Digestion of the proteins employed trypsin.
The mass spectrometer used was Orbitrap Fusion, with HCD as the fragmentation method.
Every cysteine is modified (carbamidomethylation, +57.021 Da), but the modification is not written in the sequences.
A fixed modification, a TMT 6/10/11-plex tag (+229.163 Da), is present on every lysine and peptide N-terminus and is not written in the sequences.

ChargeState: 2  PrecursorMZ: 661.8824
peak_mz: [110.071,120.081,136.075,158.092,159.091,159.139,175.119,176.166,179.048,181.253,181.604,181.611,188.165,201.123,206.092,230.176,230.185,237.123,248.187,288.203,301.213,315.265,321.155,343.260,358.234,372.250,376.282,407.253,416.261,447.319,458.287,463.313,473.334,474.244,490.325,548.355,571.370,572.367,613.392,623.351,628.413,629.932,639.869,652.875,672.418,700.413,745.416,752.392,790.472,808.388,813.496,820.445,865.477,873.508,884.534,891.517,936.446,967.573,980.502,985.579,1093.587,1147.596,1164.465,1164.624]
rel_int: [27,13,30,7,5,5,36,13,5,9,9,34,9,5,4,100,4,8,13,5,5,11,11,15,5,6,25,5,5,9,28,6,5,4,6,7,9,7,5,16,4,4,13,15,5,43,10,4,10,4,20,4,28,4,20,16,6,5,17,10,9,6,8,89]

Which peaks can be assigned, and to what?
136.075 (immonium Y), 158.092 (y1-NH3), 175.119 (y1), 315.265 (a1), 321.155 (y2-NH3), 343.260 (b1), 458.287 (b2), 571.370 (b3), 623.351 (y5), 652.875 (precursor-H2O++), 672.418 (a4), 700.413 (b4), 752.392 (y6), 813.496 (b5), 865.477 (y7), 884.534 (b6), 967.573 (b7-H2O), 980.502 (y8), 985.579 (b7)

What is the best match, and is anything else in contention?
LDLEIATYR
Match confidence: strong
Not ruled out: LDIEIATYR - very weak

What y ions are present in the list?
y1, y5, y6, y7 and y8.

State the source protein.
Keratin, type II cytoskeletal 1 (KRT1, P04264, Homo sapiens), residues 475 to 483.

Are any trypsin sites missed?
None present.

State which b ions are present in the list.
b1, b2, b3, b4, b5, b6 and b7.